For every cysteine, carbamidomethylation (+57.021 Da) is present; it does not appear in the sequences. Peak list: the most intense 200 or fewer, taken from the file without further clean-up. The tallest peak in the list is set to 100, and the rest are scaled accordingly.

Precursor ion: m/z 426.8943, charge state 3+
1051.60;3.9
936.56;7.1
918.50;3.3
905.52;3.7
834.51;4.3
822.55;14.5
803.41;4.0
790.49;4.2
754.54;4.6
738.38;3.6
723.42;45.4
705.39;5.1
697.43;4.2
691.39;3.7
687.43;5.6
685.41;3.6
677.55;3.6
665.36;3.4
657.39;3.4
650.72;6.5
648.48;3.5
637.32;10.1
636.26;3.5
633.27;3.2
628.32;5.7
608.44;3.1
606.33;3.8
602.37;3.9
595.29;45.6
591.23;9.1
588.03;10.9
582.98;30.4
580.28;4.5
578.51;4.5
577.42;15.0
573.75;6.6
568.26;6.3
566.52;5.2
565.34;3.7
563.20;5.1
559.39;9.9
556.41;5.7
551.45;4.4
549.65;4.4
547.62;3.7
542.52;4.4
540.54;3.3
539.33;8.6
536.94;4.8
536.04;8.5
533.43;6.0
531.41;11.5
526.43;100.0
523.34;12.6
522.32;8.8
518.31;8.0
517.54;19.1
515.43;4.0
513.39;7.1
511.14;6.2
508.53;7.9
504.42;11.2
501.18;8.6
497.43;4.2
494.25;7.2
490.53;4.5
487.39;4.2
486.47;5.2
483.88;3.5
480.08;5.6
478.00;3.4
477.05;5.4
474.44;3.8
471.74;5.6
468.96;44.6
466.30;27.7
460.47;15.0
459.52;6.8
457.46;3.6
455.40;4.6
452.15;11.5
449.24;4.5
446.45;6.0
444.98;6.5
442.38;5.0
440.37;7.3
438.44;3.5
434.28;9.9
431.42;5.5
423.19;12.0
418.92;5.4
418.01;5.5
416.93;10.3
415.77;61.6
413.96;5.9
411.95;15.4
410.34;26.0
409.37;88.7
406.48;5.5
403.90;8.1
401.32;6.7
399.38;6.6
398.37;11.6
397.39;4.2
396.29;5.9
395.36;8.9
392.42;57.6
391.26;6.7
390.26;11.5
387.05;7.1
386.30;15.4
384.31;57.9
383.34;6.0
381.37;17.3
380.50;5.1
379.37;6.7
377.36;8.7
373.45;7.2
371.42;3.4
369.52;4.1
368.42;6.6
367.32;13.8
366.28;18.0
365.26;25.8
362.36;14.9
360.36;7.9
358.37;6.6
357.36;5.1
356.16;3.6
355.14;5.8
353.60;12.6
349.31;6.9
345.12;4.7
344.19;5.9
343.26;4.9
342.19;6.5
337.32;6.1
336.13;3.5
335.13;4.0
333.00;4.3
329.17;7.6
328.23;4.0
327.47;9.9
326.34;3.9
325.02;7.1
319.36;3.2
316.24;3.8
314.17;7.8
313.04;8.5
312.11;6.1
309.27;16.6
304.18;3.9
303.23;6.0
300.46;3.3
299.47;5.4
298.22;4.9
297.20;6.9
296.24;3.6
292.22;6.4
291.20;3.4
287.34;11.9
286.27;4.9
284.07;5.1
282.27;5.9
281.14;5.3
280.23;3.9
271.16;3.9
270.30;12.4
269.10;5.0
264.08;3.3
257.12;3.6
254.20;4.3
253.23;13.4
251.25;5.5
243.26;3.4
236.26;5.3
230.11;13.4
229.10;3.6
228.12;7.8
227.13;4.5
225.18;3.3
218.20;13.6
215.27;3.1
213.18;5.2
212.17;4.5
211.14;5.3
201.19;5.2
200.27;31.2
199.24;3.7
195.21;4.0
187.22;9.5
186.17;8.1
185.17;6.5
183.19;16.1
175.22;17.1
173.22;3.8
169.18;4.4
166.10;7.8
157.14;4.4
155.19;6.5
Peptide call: NLDNVKETFAK, 99%
Formula: C56H91N15O19
Theoretical neutral mass: 1277.6616 Da
Error: -0.4 ppm
Organism: Pogona vitticeps
Stretches of unproven order: A10-K11
What each peak is: y9++ at 526.43, y5 at 595.29, y6 at 723.42, y8++ at 468.96, a2 or y2-H2O at 200.27, y10++ at 582.98, y4 at 466.30, y3 at 365.26, y3++ at 183.19, y7++ at 411.95, y6++ at 362.36, y7 at 822.55, y2 at 218.20, b7-H2O++ at 398.37, b9++ at 531.41, b9-H2O++ at 522.32, b2 at 228.12, y8 at 936.56, y9 at 1051.60

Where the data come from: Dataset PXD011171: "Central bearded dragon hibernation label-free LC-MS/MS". The origin of the sample is Pogona vitticeps. Digest: trypsin. The experiment used Orbitrap Fusion Lumos as its mass spectrometer. Fragment tolerance: 0.5 m/z.